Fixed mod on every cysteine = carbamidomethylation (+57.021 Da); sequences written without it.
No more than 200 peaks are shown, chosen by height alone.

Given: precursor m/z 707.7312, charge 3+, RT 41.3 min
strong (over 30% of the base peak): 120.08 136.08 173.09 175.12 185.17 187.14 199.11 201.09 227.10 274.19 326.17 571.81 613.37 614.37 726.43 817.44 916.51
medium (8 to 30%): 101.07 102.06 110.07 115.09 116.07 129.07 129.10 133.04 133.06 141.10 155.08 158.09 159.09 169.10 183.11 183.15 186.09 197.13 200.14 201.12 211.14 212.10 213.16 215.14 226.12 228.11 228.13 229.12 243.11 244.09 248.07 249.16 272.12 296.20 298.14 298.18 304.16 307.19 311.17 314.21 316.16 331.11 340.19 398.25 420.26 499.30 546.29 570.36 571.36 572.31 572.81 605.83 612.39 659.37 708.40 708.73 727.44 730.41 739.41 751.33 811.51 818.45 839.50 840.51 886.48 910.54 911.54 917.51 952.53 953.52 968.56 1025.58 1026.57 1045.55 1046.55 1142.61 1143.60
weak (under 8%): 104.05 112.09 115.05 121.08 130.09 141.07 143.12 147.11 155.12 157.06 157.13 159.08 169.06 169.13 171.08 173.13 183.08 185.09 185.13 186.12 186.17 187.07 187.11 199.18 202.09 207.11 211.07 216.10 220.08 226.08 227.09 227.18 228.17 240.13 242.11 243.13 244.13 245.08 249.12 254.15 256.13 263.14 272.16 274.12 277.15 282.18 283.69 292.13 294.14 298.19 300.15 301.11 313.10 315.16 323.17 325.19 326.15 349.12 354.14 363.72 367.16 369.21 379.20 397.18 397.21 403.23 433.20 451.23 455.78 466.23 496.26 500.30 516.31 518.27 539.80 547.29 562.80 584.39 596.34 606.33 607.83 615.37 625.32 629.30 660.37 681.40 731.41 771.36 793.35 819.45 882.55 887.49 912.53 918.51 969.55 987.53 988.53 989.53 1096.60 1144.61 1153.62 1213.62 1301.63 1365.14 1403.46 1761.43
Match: RLQTINLADQGGQIPLEVR - 99%
Elemental formula: C91H157N29O29; Calculated monoisotopic mass: 2120.1702 Da; Precursor error: +0.7 ppm; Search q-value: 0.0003
Annotated peaks: 175.12 = y(1) +R, 274.19 = y(2) +V, 403.23 = y(3) +E, 516.31 = y(4) +L, 613.37 = y(5) +P, 307.19 = y(5) 2+, 911.54 = y(8) +GQI, 968.56 = y(9) +G, 1096.60 = y(10) +Q, 398.25 = b(3) +RLQ, 499.30 = b(4) +T, 612.39 = b(5) +I, 726.43 = b(6) +N, 363.72 = b(6) 2+, 839.50 = b(7) +L, 420.26 = b(7) 2+, 910.54 = b(8) +A, 455.78 = b(8) 2+, 1025.58 = b(9) +D, 1153.62 = b(10) +Q, 605.83 = b(11) 2+ +G, 158.09 = y(1)-NH3, 596.34 = y(5)-NH3, 539.80 = y(10)-H2O 2+, 584.39 = a(5), 811.51 = a(7), 882.55 = a(8), 243.11 = int(QGG), 300.15 = int(LAD), 301.11 = int(DQG), 340.19 = int(PLE), 101.07 = Q immonium, 102.06 = E immonium, 112.09 = R-NH3 immonium, 500.30 = b(4) M+1, 606.33 = b(11) 2+ M+1, 614.37 = y(5) M+1, 615.37 = y(5) M+2, 840.51 = b(7) M+1, 912.53 = y(8) M+1, 969.55 = y(9) M+1, 1026.57 = b(9) M+1
Probable co-eluting peptide: AEAPEVSAILEER [z=2] - 201.09 = b(2), 272.12 = b(3), 304.16 = y(2), 433.20 = y(3), 546.29 = y(4), 659.37 = y(5), 730.41 = y(6), 817.44 = y(7), 916.51 = y(8), 1045.55 = y(9), 1142.61 = y(10)

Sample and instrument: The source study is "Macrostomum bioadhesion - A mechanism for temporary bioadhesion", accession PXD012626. Species: Macrostomum lignano. Recorded for this sample: strain: DV1. Digestion: trypsin. Fragmentation by HCD; spectra measured on Q Exactive.